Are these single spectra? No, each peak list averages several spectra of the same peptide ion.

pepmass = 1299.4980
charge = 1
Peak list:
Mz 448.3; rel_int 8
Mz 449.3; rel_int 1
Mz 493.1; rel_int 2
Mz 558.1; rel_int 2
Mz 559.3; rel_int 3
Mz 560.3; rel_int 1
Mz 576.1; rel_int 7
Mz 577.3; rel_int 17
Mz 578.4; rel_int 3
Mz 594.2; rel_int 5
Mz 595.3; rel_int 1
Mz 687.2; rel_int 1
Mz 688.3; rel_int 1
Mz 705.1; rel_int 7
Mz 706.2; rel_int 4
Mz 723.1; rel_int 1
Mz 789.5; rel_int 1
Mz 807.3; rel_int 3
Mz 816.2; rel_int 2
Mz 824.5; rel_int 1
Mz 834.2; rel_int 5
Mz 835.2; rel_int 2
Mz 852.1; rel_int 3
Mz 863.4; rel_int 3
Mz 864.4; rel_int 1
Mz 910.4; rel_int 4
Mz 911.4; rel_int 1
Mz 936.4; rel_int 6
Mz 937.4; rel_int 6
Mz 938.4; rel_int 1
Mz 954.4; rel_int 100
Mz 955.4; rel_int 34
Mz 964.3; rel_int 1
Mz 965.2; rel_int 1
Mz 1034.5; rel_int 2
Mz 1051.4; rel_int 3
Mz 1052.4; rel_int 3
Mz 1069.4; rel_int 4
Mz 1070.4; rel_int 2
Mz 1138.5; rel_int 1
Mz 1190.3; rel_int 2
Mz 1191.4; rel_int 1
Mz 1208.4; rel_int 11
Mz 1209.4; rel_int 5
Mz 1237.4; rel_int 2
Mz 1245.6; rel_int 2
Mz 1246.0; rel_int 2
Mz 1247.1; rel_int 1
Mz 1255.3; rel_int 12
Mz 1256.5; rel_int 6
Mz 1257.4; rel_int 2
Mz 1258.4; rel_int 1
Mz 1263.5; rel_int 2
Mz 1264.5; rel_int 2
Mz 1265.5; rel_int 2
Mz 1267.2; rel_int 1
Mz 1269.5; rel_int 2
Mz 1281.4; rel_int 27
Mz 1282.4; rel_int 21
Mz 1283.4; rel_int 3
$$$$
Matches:
#1 C[+39.9949]SDFTEEIC[+57.0215]R	99%
Modified residues: cyclised carbamidomethylation on C1 and carbamidomethylation on C9
From protein: Isocitrate dehydrogenase [NAD] subunit alpha, mitochondrial (Idh3a, Q99NA5)
Taxon: Rattus norvegicus
Matched peaks: 954.4 = y7, 955.4 = y7 13C, 1281.4 = precursor-18, 577.3 = y4, 576.1 = b5-18, 834.2 = b7-18, 1069.4 = y8, 807.3 = y6, 578.4 = y4 13C, 1070.4 = y8 13C, 835.2 = b7-18 13C

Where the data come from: Derived from Rattus norvegicus. MS2 fragmentation method: CID. Expect fragment mass errors of up to 0.5 m/z.